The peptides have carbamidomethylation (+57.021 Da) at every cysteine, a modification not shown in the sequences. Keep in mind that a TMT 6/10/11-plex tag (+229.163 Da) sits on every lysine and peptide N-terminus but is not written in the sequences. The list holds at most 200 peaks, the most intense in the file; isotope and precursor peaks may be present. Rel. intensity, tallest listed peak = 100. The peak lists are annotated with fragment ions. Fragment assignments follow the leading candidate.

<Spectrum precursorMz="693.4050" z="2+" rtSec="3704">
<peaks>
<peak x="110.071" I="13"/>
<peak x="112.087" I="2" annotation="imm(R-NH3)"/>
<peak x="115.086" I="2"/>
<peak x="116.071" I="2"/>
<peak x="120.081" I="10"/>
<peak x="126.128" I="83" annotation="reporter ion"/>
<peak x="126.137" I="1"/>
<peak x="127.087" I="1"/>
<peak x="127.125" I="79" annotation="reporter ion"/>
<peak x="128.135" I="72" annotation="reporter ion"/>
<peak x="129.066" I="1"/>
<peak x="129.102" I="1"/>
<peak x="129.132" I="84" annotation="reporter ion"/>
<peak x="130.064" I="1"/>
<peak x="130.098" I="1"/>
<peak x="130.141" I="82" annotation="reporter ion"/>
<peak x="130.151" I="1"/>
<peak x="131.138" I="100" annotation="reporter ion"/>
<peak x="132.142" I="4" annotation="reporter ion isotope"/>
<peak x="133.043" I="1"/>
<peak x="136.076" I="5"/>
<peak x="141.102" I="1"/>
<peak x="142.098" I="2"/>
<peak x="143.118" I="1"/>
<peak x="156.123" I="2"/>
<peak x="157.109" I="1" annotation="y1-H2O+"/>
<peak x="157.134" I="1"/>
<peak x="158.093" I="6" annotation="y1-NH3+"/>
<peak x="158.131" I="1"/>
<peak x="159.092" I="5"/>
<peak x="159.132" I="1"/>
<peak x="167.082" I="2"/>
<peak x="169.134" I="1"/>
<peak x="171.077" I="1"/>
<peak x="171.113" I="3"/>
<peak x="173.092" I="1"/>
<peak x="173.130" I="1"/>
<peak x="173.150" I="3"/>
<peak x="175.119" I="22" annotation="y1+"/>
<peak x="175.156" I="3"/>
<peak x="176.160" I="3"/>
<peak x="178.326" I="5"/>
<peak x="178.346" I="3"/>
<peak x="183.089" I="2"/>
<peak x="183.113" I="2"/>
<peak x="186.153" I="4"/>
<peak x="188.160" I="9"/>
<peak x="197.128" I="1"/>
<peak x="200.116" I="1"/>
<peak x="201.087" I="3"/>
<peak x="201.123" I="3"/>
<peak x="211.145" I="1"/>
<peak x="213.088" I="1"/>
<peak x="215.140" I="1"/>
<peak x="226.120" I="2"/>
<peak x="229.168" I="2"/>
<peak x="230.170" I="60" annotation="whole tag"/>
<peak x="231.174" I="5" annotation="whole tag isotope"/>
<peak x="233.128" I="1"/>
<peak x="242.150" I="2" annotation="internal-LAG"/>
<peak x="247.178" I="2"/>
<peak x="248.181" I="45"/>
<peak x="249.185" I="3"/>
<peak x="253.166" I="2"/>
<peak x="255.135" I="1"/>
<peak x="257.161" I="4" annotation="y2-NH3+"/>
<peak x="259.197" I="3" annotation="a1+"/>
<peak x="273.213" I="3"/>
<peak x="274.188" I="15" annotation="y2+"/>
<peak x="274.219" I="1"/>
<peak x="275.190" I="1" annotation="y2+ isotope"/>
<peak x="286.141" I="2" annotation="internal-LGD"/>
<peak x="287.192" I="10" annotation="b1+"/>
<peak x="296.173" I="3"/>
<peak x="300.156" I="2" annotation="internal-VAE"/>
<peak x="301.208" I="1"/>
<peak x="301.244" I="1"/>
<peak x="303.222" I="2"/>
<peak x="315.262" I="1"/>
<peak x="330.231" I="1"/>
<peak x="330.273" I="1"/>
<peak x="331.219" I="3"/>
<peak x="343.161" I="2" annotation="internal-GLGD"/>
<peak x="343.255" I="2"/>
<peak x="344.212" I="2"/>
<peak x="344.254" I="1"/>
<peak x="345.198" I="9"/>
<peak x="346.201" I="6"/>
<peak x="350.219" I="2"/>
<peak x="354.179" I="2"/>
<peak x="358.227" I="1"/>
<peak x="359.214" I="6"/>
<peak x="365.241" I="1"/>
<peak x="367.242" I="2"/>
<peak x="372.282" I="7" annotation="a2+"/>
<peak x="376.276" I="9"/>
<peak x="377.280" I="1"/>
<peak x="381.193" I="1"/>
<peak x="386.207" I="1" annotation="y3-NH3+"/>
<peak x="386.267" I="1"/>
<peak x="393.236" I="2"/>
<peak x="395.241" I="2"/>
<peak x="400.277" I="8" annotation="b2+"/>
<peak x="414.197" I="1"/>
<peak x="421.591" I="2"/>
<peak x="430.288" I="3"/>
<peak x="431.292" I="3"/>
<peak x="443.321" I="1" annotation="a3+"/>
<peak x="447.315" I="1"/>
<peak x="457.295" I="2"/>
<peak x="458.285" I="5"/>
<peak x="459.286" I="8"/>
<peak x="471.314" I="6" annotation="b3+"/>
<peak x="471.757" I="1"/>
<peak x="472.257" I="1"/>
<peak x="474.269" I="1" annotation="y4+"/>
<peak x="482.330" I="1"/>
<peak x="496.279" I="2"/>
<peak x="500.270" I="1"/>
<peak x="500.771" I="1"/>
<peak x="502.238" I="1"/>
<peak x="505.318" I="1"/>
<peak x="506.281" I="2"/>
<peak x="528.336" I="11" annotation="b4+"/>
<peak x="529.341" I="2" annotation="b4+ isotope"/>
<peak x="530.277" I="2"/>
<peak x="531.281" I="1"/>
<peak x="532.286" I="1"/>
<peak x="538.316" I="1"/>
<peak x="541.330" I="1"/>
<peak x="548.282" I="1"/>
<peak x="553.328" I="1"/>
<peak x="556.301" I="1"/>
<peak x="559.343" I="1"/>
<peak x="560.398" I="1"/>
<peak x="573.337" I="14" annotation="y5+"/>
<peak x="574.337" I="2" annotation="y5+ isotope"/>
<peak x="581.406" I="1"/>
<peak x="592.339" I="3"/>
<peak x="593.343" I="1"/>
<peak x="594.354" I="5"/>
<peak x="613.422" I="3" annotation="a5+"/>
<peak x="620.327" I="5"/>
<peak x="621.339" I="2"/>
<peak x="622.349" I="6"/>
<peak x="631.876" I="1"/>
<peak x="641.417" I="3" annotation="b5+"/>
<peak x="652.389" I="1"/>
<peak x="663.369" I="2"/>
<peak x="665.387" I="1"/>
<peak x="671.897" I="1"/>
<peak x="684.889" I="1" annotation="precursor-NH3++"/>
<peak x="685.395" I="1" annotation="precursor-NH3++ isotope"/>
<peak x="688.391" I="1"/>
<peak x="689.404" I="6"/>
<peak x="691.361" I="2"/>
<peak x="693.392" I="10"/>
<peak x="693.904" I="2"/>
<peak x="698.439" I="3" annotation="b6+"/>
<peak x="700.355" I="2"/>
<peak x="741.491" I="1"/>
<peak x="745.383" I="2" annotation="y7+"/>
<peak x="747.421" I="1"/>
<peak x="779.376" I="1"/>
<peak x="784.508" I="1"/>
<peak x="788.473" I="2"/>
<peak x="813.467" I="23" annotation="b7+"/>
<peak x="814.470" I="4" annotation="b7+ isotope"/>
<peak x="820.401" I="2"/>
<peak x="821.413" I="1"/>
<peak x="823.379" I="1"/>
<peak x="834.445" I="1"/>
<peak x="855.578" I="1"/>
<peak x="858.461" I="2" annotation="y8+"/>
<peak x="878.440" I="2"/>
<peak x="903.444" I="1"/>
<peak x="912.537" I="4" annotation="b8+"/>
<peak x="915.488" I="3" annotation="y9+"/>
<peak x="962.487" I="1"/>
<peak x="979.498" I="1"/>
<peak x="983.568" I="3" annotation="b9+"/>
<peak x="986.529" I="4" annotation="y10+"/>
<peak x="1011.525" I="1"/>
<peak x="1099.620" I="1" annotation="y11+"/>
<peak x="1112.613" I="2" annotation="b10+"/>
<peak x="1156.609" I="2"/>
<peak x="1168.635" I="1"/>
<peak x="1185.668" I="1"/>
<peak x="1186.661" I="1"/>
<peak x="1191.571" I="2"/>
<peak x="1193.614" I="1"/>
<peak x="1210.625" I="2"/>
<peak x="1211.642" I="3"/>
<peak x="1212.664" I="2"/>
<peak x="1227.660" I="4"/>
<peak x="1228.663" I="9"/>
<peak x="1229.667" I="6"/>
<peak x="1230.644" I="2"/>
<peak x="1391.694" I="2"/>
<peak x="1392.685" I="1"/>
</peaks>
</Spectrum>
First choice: GLAGLGDVAEVR
Probability correct: 99%
Other candidates: -
Mods: only the fixed ones
Molecular formula: C57[13C]4H105N16[15N]O19
Calculated monoisotopic mass: 1384.7877 Da
Mass error: +5.6 ppm
Protein match: Glycogen phosphorylase, brain form (PYGB, P11216)
Stretches of unproven order: none

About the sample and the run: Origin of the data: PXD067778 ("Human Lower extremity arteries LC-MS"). The specimen is from Homo sapiens. Sample details: material: lower extremity artery. The digest was prepared with trypsin. For these measurements the instrument was TripleTOF 5600 and fragmentation was done by HCD.